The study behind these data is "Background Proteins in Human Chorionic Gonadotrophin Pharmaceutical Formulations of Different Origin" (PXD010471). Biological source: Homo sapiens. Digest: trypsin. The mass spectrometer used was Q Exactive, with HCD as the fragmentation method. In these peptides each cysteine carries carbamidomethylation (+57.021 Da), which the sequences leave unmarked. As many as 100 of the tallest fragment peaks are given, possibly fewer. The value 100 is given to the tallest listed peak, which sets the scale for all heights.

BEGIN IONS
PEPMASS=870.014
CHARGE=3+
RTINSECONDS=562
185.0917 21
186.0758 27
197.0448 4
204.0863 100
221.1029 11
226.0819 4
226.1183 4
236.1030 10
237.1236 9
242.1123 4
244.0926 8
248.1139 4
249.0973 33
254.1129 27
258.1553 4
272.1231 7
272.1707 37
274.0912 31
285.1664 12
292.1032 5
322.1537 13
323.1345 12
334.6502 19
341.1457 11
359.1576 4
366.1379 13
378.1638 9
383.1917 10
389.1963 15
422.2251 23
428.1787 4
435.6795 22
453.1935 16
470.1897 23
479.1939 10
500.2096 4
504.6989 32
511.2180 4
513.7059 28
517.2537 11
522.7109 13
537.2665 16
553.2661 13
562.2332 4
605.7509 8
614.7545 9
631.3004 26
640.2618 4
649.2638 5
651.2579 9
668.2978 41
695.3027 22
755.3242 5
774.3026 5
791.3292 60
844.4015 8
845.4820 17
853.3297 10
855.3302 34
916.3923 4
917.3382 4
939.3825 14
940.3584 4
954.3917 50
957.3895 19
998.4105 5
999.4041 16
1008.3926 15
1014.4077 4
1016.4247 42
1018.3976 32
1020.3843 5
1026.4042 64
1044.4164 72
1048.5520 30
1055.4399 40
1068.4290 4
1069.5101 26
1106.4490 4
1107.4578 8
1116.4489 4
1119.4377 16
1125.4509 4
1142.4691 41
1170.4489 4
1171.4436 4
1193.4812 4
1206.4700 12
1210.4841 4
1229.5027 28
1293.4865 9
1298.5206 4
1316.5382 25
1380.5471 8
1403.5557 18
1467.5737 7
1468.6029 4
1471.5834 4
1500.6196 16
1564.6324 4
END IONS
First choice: RQHMDSDSSPSSSSTYCNQMM[+15.9949]R, probability 0.85; alternatively RQHMDSDSSPSSSSTYCNQM[+15.9949]MR, probability 0.10
The fragments leave the site open.
Calculated mass: 2607.0207 Da | Explained intensity: 63% | Bonds covered: 19 of 21 | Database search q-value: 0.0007 | Protein match: Ribonuclease pancreatic (RNASE1, P07998)
Labelled peaks for the leading candidate: 322.1537 [y2], 453.1935 [y3], 695.3027 [y5], 855.3302 [y6], 1018.3976 [y7], 1119.4377 [y8], 1206.4700 [y9], 1293.4865 [y10], 1380.5471 [y11], 1467.5737 [y12], 1564.6324 [y13], 285.1664 [b2], 422.2251 [b3], 553.2661 [b4], 668.2978 [b5], 334.6502 [b5(2+)], 755.3242 [b6], 378.1638 [b6(2+)], 435.6795 [b7(2+)], 957.3895 [b8], 479.1939 [b8(2+)], 1044.4164 [b9], 522.7109 [b9(2+)], 614.7545 [b11(2+)], 1014.4077 [b18(2+)], 258.1553 [y2-64], 389.1963 [y3-64], 517.2537 [y4-64], 631.3004 [y5-64], 791.3292 [y6-64], 954.3917 [y7-64], 1055.4399 [y8-64], 1142.4691 [y9-64], 1229.5027 [y10-64], 1316.5382 [y11-64], 1500.6196 [y13-64], 774.3026 [y13-17(2+)], 651.2579 [b5-17], 853.3297 [b7-17], 939.3825 [b8-18], 940.3584 [b8-17], 470.1897 [b8-18(2+)], 1026.4042 [b9-18], 513.7059 [b9-18(2+)], 562.2332 [b10-18(2+)], 1210.4841 [b11-18], 605.7509 [b11-18(2+)], 1298.5206 [b12-17], 649.2638 [b12-18(2+)], 1471.5834 [b14-18], 1016.4247 [a9], 254.1129 [internal-SSP-18], 272.1231 [internal-SSP], 359.1576 [internal-SSPS]